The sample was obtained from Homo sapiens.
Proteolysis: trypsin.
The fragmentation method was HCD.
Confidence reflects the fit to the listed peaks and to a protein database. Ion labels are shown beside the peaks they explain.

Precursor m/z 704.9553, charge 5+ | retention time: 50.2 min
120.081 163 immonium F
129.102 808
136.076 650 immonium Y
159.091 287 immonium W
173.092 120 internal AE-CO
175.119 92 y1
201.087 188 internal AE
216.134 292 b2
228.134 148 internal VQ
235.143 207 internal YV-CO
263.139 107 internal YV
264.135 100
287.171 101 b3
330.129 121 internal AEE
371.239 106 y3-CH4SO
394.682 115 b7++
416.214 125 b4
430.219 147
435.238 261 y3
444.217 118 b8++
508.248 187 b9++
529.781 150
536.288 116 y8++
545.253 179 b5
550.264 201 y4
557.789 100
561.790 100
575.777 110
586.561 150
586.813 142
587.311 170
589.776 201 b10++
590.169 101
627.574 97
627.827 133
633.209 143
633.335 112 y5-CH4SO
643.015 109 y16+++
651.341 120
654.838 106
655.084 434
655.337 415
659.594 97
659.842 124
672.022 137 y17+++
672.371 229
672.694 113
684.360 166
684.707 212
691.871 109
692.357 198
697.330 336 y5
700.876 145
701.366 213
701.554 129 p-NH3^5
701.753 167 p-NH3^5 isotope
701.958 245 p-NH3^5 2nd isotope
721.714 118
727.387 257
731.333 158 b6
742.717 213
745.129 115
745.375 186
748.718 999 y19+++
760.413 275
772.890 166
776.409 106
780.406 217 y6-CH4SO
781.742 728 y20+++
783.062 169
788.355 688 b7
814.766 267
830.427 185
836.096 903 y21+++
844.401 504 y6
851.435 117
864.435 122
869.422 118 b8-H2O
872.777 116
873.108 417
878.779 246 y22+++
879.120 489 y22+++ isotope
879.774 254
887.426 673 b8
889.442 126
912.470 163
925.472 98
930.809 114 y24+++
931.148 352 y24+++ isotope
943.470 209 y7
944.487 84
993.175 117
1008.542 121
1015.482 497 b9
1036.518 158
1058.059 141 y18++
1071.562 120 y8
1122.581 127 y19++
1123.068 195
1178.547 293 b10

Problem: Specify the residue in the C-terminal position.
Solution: R (arginine).

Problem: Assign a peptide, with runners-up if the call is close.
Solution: SKAEEWGVQYVETSAKTRANVDKVFFDLM(+15.99)R
Confidence in the match: 99%
Alternative assignments: none close

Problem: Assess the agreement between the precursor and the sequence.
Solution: The calculated m/z comes out at 704.9564, for an error of -1.6 ppm.